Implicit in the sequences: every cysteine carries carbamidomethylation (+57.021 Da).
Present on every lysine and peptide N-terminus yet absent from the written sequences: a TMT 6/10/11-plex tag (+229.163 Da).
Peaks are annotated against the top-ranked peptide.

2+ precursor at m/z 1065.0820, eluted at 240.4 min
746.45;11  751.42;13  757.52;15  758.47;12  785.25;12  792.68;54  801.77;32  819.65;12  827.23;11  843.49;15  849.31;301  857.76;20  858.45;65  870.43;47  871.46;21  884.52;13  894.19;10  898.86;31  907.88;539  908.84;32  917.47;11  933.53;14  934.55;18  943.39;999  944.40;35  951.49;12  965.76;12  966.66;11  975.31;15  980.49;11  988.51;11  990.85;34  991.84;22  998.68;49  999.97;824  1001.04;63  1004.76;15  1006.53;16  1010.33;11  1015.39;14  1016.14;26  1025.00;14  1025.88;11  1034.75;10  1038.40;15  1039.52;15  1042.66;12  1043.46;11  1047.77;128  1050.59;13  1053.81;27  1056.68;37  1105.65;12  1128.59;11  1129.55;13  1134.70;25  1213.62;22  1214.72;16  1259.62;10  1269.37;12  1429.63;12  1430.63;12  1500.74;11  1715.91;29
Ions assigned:
b(8): 870.43
b(8) iso1: 871.46
b(9): 998.68
b(12): 1213.62
b(12) iso1: 1214.72
Sequence: AGEGGGVIQGSASEATLVALL
Certainty: 0.90
Chemical formula: C89[13C]4H158N23[15N]O32
Mass error: -3.9 ppm
Matched intensity: 4%
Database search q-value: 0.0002
Measured neutral mass: 2128.149 Da
Cleavage: one end was not made by the enzyme
Order not fixed by the main ion series: A1-I8, G10-A12, S13-L21

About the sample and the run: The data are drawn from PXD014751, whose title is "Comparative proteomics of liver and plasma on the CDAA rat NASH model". The specimen is from Rattus norvegicus. Conditions of this sample: strain: Han Wistar (RjHan:WI); time: 12 weeks on diet; diet: CDAA and CSAA animals mixed in one TMT plex. The digesting enzyme was trypsin. Mass spectrometer: Orbitrap Fusion Lumos. Fragmentation method: CID. Low-resolution MS/MS; allow 0.5 m/z on fragment masses.